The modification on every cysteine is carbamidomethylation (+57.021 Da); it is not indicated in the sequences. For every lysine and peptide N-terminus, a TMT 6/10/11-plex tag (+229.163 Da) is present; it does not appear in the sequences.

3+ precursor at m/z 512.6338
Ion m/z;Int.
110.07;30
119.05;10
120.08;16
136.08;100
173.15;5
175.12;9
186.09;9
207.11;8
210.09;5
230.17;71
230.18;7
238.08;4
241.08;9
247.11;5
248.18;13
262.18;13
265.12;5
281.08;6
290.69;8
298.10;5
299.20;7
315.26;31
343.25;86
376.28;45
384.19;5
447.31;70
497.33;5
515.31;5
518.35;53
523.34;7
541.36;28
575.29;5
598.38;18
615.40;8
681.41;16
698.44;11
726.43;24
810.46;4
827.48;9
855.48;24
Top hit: IPTGQEYAAK, confident, 99%
Formula: C64[13C]8H116N14[15N]2O20
Calculated monoisotopic mass: 1534.8761 Da
Bond coverage: 8 of 9
Organism: Homo sapiens
Measured neutral mass: 1534.880 Da
Residues the ladder does not order: P2-T3
Ion assignments: 136.08: imm Y | 343.25: b_1 | 230.17: whole tag | 447.31: y_2 | 518.35: y_3 | 376.28: y_1 | 315.26: a_1 | 541.36: b_3 | 726.43: b_5 | 855.48: b_6 | 598.38: b_4 | 681.41: y_4 | 698.44: a_5 | 827.48: a_6 | 186.09: internal GQ | 523.34: b_3-H2O | 384.19: internal PTGQ | 810.46: y_5

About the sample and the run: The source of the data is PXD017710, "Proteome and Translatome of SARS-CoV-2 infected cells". The sample was taken from Homo sapiens. Recorded for this sample: run type: fraction series; material: cells; fraction: 5. The digestion used trypsin. Spectra were acquired by HCD fragmentation; the instrument was Q Exactive HF.